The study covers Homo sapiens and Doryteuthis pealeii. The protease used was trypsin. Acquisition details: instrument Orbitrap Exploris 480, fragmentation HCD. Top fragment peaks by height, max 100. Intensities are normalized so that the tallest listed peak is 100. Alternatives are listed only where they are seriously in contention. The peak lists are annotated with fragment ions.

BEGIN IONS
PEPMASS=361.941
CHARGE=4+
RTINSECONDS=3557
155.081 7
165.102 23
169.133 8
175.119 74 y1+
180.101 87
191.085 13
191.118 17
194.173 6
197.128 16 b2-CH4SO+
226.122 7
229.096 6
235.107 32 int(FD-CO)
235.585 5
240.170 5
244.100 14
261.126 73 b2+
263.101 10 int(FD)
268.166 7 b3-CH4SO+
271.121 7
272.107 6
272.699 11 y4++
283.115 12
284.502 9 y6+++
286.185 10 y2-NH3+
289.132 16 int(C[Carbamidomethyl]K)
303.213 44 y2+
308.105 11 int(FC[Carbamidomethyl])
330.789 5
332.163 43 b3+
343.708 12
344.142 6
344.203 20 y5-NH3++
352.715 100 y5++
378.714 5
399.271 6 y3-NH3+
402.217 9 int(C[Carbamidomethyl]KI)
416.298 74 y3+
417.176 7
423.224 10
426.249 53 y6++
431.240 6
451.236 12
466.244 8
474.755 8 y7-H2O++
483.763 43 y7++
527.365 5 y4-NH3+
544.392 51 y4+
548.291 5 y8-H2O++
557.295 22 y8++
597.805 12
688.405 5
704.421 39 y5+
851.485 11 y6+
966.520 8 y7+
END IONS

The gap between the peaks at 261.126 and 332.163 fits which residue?
Measured gap 71.037 versus residue mass 71.037: a match to alanine (A).

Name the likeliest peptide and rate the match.
LM[Oxidation]AFDFC[Carbamidomethyl]KIKR - 99%